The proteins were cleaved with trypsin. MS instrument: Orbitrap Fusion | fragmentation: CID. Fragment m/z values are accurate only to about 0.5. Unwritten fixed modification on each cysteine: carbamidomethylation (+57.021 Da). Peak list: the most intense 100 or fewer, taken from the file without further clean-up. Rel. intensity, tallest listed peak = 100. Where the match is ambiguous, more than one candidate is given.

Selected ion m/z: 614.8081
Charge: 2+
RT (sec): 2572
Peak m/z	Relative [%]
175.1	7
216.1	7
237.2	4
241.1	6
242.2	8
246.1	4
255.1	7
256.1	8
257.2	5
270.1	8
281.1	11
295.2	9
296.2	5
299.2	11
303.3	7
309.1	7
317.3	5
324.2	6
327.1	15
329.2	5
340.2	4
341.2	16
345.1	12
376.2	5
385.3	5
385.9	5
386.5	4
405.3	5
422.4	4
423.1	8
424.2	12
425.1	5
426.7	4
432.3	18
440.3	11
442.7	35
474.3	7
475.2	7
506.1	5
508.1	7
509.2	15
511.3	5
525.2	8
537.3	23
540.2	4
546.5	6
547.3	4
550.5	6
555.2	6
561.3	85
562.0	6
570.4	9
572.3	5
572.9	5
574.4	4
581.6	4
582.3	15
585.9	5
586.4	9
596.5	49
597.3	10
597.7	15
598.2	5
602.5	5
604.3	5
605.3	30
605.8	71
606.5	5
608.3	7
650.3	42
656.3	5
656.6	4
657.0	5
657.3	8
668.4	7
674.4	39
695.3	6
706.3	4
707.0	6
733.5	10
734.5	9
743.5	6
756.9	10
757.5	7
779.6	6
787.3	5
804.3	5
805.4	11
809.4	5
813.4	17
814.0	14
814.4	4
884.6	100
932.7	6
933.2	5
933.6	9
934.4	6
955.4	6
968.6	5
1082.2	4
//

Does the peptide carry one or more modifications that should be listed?
No modifications to list.

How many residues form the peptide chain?
Length: 11 residues.

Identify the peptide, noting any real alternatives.
EGSAPLIEEQR
Estimated confidence: 99%
Could also be: none in contention

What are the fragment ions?
175.1  y(1)
246.1  a(3)
256.1  b(3)-H2O
303.3  y(2)
327.1  b(4)-H2O
345.1  b(4)
424.2  b(5)-H2O
432.3  y(3)
442.7  y(7) 2+
537.3  b(6)-H2O
555.2  b(6)
561.3  y(4)
605.8  p-H2O 2+
650.3  b(7)-H2O
656.3  y(5)-H2O
657.3  y(5)-NH3
668.4  b(7)
674.4  y(5)
884.6  y(7)

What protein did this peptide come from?
EamA domain-containing protein (AB1Y20_007495, A0AB34IY22), residues 422 to 432.